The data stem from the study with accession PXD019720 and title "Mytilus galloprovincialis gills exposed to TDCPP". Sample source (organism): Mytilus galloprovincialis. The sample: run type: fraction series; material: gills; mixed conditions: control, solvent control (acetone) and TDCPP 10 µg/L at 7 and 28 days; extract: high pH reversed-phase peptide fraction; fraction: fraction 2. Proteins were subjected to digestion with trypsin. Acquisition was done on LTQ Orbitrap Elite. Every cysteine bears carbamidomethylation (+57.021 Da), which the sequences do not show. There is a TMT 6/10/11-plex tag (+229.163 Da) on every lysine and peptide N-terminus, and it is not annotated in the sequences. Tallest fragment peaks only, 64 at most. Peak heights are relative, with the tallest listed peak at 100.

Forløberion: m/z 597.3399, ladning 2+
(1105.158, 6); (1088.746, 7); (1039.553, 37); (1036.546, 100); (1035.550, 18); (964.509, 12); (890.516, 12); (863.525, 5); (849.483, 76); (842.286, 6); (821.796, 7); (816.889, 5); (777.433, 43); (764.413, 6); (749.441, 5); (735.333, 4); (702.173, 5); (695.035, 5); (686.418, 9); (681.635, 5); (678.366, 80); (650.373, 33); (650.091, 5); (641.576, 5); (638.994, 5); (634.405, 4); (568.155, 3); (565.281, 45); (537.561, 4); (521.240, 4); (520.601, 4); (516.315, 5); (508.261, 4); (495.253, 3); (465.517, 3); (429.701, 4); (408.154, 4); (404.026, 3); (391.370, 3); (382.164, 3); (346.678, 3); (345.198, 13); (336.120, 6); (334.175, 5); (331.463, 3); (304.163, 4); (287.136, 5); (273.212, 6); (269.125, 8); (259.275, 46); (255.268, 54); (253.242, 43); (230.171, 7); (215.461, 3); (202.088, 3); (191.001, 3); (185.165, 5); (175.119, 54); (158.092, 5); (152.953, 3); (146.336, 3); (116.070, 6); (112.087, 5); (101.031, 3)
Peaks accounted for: {"y1": 175.119, "y2": 304.163, "y4": 516.315, "y6": 686.418, "y7": 849.483, "b1": 345.198, "b2": 508.261, "b3": 565.281, "b4": 678.366, "b5": 777.433, "b6": 890.516, "y1-NH3": 158.092, "y2-NH3": 287.136, "a4": 650.373, "a5": 749.441, "internal YGI": 334.175, "immonium R-NH3": 112.087, "whole tag": 230.171}
Rank 1: DYGIVLER
Match confidence: firm
Modified residues: only the fixed ones
Formula: C51[13C]4H89N12[15N]O16
Theoretical neutral mass: 1192.6655 Da
Error: -0.2 ppm
Matched intensity: 46%
Cleavages seen: 7 of 7
Stretches of unproven order: none